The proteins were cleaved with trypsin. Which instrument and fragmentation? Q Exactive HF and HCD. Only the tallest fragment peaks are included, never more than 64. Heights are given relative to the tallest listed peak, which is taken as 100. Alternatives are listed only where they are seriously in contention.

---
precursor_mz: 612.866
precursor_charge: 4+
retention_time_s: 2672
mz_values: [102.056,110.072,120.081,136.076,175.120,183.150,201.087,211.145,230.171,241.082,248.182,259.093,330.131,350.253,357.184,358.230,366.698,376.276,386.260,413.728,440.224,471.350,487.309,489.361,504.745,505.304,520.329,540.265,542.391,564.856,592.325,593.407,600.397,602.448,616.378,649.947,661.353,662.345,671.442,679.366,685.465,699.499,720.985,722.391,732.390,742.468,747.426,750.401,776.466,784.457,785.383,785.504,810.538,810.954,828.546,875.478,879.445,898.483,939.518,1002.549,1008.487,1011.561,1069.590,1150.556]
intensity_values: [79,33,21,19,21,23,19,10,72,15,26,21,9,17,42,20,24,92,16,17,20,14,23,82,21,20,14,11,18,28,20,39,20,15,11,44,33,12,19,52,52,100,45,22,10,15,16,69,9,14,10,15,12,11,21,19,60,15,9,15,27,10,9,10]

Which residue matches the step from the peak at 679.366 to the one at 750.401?
The two peaks differ by 71.035; this matches alanine (A), residue mass 71.037.

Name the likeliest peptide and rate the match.
1) (tmt)-QFSSAEEAALK(tmt)EPIIK(tmt) (99%)

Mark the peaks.
102.056 -> E immonium, 120.081 -> F immonium, 183.150 -> PI-CO internal, 201.087 -> AE internal, 211.145 -> PI internal, 230.171 -> whole tag, 241.082 -> EE-H2O internal, 259.093 -> EE internal, 330.131 -> AEE internal, 350.253 -> y(4)^2, 358.230 -> b(1), 376.276 -> y(1), 471.350 -> y(2)-H2O, 487.309 -> K(tmt)E internal, 489.361 -> y(2), 505.304 -> b(2), 542.391 -> ALK(tmt) internal, 592.325 -> b(3), 593.407 -> y(6)^2, 600.397 -> LK(tmt)E internal, 602.448 -> y(3), 649.947 -> y(7)^2, 661.353 -> b(4)-H2O, 679.366 -> b(4), 685.465 -> y(8)^2, 699.499 -> y(4), 720.985 -> y(9)^2, 732.390 -> b(5)-H2O, 750.401 -> b(5), 785.504 -> y(10)^2, 810.538 -> y(5)-H2O, 810.954 -> b(11)^2, 828.546 -> y(5), 875.478 -> b(12)^2, 879.445 -> b(6), 1008.487 -> b(7), 1150.556 -> b(9)

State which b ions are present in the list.
b1, b2, b3, b4, b5, b6, b7, b9, b11 and b12.

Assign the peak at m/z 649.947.
The ion y(7)^2 accounts for m/z 649.947: the last 7 residues (LKEPIIK), charge 2+.

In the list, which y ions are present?
y1, y2, y3, y4, y5, y6, y7, y8, y9 and y10.